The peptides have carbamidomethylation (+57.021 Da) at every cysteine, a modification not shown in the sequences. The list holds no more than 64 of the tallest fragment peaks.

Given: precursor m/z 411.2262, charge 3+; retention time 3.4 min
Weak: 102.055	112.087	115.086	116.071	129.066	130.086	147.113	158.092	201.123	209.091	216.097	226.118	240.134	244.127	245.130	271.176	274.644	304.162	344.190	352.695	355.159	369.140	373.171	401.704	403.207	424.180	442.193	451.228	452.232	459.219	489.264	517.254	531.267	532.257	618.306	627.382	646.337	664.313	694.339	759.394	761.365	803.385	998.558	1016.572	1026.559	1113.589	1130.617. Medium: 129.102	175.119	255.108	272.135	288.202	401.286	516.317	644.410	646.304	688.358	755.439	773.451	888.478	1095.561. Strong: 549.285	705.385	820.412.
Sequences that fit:
#1 TNKDEKDILR (secure, 99%)
Modifications: none
Formula: C51H90N16O19
Theoretical neutral mass: 1230.6568 Da
Mass error: -0.0 ppm
Explained intensity: 32%
Cleavages seen: 9 of 9
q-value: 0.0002
Neutral mass: 1230.657 Da
Stretches of unproven order: none
Marked peaks: y4 516.317, y1 175.119, y3 401.286, y7 888.478, y2 288.202, y6-18 755.439, y6 773.451, y5 644.410, y8 1016.572, b4 459.219, y1-17 158.092, int KDE-18 355.159, int KDE 373.171, y2-17 271.176, y9-17 1113.589, Imm-R-17 112.087, y9 1130.617, y8-18 998.558, Imm-E 102.055, b2 216.097, b4-17 442.193, b3 344.190, y5-17 627.382

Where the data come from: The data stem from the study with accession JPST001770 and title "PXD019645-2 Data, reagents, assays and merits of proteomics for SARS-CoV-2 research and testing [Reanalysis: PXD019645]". Digestion protease: trypsin. MS instrument: Orbitrap Fusion Lumos.